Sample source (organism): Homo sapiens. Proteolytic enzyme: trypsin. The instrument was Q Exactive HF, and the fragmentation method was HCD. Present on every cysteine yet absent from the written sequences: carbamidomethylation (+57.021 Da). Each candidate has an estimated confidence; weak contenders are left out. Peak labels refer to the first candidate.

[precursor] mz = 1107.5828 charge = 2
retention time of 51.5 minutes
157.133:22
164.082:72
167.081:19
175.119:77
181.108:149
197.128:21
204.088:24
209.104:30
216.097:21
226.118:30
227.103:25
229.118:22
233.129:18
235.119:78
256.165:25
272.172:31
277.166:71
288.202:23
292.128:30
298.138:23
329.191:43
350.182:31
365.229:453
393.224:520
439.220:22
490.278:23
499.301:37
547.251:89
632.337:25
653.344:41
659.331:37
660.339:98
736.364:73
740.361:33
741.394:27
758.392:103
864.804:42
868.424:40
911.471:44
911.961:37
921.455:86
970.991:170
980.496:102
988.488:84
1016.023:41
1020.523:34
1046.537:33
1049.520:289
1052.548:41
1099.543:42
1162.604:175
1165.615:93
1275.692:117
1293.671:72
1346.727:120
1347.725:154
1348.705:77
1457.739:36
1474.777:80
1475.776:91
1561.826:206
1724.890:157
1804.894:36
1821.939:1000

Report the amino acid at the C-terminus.
R (arginine).

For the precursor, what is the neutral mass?
Applying (m/z − 1.00728) × 2 yields 2213.151 Da.

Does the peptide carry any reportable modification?
Negative.

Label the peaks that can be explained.
y1 +R: 175.119
y2 +P: 272.172
y3 +G: 329.191
y5 +GL: 499.301
y6 +C: 659.331
y7 +V: 758.392
y8 +Y: 921.455
y9 +Q: 1049.520
y10 +I: 1162.604
y11 +L: 1275.692
y12 +A: 1346.727
y13 +Q: 1474.777
y14 +S: 1561.826
y15 +Y: 1724.890
y16 +P: 1821.939
y16++: 911.471
b3 +AIA: 256.165
b4 +H: 393.224
b5 +P: 490.278
b6 +Y: 653.344
b7 +S: 740.361
b8 +Q: 868.424
b10 +AL: 1052.548
b11 +I: 1165.615
b12 +Q: 1293.671
b19++: 1020.523
y13-NH3: 1457.739
y16-NH3: 1804.894
y17-H2O++: 970.991
a2: 157.133
a4: 365.229
internal AH-CO: 181.108
internal AH: 209.104
internal SQ: 216.097
internal HP: 235.119
internal QY: 292.128
internal PYSQA: 547.251
internal PYSQAL: 660.339
y12 13C: 1347.725
y13 13C: 1475.776

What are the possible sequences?
AIAHPYSQALIQYVCGLGPR
Assignment confidence: 0.99

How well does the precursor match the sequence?
The calculated m/z is 1107.5780, so the error is +4.3 ppm.

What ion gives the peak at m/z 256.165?
Assignment for m/z 256.165: b3, i.e. the first 3 residues (AIA), charge 1+.

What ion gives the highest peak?
The ion y16 accounts for m/z 1821.939: the last 16 residues (PYSQALIQYVCGLGPR), charge 1+.

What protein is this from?
Transcription elongation factor SPT6 (SUPT6H, Q7KZ85), residues 976 to 995.